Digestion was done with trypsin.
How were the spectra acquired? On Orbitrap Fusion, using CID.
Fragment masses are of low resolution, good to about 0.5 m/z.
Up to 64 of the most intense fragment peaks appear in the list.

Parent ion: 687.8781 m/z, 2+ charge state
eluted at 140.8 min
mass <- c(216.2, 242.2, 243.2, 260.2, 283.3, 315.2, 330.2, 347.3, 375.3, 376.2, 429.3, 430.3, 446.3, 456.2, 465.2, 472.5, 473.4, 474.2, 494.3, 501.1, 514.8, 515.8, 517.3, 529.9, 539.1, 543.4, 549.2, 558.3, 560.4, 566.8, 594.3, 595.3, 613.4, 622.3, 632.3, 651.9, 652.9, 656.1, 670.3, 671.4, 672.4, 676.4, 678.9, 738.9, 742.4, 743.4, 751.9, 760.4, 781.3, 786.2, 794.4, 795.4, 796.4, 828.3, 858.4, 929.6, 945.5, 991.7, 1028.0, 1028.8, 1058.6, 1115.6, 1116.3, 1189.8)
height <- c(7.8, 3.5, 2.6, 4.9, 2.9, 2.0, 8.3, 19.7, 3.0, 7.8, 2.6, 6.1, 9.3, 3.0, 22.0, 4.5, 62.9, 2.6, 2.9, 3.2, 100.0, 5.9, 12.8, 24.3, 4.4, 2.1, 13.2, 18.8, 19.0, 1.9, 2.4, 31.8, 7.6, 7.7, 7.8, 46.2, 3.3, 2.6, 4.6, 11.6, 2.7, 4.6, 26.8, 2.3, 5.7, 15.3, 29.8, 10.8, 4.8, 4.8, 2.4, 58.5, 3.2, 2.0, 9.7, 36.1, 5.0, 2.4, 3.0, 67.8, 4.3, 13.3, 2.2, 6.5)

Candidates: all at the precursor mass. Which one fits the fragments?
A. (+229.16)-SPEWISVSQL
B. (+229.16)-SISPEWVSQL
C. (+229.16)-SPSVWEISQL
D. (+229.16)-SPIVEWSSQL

Answer: B
Per candidate, the matched b and y ions number 8 for A, 13 for B, 7 for C and 5 for D.

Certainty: confident
Explained peaks:
242.2,y2-H2O
260.2,y2
330.2,y3-NH3
347.3,y3
429.3,y4-NH3
430.3,b2
446.3,y4
517.3,b3
632.3,y5
678.9,precursor-H2O(2+)
743.4,b5
858.4,y7
929.6,b6
945.5,y8
1028.8,b7
1058.6,y9
1115.6,b8